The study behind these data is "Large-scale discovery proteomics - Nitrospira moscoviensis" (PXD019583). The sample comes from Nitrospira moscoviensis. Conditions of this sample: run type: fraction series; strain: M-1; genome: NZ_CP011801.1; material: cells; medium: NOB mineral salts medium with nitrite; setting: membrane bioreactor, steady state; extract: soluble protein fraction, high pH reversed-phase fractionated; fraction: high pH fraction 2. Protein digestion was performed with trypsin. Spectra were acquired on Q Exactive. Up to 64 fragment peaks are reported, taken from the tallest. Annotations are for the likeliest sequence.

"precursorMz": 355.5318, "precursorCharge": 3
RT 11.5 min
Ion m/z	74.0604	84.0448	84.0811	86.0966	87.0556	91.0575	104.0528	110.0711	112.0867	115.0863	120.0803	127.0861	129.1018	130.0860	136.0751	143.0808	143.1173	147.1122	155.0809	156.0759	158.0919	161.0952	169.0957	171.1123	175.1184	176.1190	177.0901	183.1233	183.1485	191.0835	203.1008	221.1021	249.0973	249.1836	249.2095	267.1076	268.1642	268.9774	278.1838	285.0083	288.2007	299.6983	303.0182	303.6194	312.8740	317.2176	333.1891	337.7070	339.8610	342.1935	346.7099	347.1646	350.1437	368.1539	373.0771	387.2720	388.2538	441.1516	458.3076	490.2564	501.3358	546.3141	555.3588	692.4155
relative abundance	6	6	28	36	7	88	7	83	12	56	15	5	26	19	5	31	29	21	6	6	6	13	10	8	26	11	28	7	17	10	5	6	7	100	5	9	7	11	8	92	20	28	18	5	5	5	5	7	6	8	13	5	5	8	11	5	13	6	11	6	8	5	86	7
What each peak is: 555.3588 [y5+] | 110.0711 [H immonium] | 115.0863 [a2+] | 86.0966 [L/I immonium] | 143.0808 [b2+] | 175.1184 [y1+] | 288.2007 [y2+] | 346.7099 [y6++] | 112.0867 [R-NH3 immonium] | 458.3076 [y4+] | 368.1539 [internal TEH] | 278.1838 [y5++] | 268.1642 [internal PAV] | 692.4155 [y6+] | 74.0604 [T immonium] | 84.0448 [E-H2O immonium] | 158.0919 [y1-NH3+] | 387.2720 [y3+] | 350.1437 [internal TEH-H2O]
Proposed peptide: AATEHPAVLR - 0.99
Monoisotopic mass: 1063.5774 Da | Protein: Putative Heavy metal efflux system, outer membrane lipoprotein (NITMOv2_2614, A0A0K2GEK0) | Organism: Nitrospira moscoviensis | Stretches of unproven order: T3-E4